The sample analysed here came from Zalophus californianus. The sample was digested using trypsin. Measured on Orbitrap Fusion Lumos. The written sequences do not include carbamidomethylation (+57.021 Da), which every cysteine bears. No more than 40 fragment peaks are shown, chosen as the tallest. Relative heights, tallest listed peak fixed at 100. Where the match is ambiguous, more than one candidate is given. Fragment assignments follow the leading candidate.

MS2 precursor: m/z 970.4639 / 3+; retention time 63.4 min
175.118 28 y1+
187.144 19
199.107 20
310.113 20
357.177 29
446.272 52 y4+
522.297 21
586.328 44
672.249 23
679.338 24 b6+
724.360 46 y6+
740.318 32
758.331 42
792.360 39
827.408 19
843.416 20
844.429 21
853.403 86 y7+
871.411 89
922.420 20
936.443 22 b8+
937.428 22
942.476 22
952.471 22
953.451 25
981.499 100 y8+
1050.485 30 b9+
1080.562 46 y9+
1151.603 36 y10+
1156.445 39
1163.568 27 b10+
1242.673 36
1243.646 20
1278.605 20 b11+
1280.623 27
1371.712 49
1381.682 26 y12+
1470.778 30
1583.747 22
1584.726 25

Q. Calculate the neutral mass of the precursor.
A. Neutral mass: 2908.370 Da; formula: (m/z − 1.00728) × 3.

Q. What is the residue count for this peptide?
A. The peptide is 25 residues long.

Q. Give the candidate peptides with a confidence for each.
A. LLDAHEEQNIDSYTEAVKEYDAISR [99%]

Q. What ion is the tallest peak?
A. The peak at m/z 981.499 is the ion y8+, which here means the last 8 residues (KEYDAISR), charge 1+.